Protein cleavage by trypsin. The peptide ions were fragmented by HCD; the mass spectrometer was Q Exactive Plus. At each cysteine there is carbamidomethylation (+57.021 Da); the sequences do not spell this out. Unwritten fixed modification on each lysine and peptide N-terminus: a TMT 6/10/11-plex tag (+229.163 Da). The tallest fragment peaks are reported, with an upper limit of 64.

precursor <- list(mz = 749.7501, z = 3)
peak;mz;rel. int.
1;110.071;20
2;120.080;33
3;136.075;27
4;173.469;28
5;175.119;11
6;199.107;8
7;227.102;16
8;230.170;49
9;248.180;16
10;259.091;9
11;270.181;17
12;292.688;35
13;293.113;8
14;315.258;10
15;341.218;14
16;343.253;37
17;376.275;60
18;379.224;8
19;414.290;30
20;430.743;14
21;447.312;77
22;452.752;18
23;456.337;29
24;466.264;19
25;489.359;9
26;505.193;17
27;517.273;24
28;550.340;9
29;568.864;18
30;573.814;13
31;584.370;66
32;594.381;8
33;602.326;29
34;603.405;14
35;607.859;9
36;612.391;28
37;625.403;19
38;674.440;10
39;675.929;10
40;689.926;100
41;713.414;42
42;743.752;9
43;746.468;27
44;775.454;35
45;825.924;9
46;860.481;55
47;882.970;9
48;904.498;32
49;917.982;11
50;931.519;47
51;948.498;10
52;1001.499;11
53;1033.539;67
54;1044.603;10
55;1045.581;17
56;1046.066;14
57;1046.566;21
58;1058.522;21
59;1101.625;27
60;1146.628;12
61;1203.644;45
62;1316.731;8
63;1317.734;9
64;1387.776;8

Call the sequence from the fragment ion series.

The neutral mass is 2246.228 Da for the 3+ precursor at m/z 749.7501.

The y-ion series, read from the C-terminus, with a start of 19.018 (water plus a proton):
y1 376.275: +357.257 = K(+229.16)
y2 447.312: +71.037 = A
y3 584.370: +137.058 = H
y4 713.414: +129.044 = E
y5 860.481: +147.067 = F
y6 931.519: +71.038 = A
y7 1044.603: +113.084 = L/I
y8 1101.625: +57.022 = G
Between the last y ion and the whole peptide (MH+): 1145.61 = a stretch of undetermined residues

For the b series, read from the N-terminus and start from a proton (1.007):
b1 343.253: +342.246 = L/I with the terminal +229.16
b2 414.290: +71.037 = A
b4 612.391: +198.101 = possibly P + T
b5 775.454: +163.063 = Y
b6 904.498: +129.044 = E
b7 1033.539: +129.041 = E
b8 1146.628: +113.089 = L/I
b9 1203.644: +57.016 = G
b10 1316.731: +113.087 = L/I
b11 1387.776: +71.045 = A

Result: LA<gap 198.101>YEELGLAFEHAK, incomplete where a mass is shown. L is written for L/I.

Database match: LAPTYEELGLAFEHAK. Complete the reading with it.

PT accounts for the 198.101 gap (calc. 198.100).
The peptide's calculated mass is 2246.235 Da.

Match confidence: 0.99
Ion assignments:
110.07 immonium H
120.08 immonium F
136.08 immonium Y
199.11 PT internal
230.17 whole tag
259.09 EE internal
292.69 y3++
293.11 YE internal
315.26 a1+
343.25 b1+
376.28 y1+
414.29 b2+
430.74 y5++
447.31 y2+
466.26 y6++
584.37 y3+
594.38 b4-H2O+
607.86 y9++
612.39 b4+
713.41 y4+
743.75 parent-H2O+++
775.45 b5+
860.48 y5+
904.50 b6+
931.52 y6+
1033.54 b7+
1044.60 y7+
1101.63 y8+
1146.63 b8+
1203.64 b9+
1316.73 b10+
1317.73 b10+ iso1
1387.78 b11+